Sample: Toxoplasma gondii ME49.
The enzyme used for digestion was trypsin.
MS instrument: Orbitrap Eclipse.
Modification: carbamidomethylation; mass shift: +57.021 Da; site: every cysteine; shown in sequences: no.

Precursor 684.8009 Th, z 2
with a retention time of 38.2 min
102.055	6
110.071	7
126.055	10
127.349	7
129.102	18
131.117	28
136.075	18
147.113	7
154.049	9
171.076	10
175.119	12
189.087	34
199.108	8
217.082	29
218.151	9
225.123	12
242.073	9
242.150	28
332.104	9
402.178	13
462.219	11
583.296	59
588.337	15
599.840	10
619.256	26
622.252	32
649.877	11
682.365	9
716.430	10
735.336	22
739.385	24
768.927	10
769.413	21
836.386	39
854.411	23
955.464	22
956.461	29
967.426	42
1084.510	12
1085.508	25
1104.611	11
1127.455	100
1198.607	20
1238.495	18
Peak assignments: 147.113 y1 +K; 218.151 y2 +A; 462.219 y4 +ED; 622.252 y5 +C; 735.336 y6 +L; 836.386 y7 +T; 967.426 y8 +M; 1127.455 y9 +C; 242.150 b2 +IQ; 402.178 b3 +C; 129.102 y1-H2O; 1238.495 y10-NH3; 619.256 y10-H2O^2; 225.123 b2-NH3; 102.055 immonium E
Best match: IQCMTLCEDAK
Confidence in the match: high
PTMs: only the fixed ones; Chemical formula: C54H93N15O20S3; Calculated mass: 1367.5883 Da; Error: -0.8 ppm; Backbone bonds with an ion: 8 of 10; From protein: DEAD/DEAH box helicase domain-containing protein (TGME49_309570, A0A125YHN4)
Probable second peptide in the scan: SEDGSAGSYLETDGVPSHSR (3+, m/z 684.30): 175.119 y1; 217.082 b2; 583.296 y5; 682.365 y6; 739.385 y7; 854.411 y8; 955.464 y9; 1084.510 y10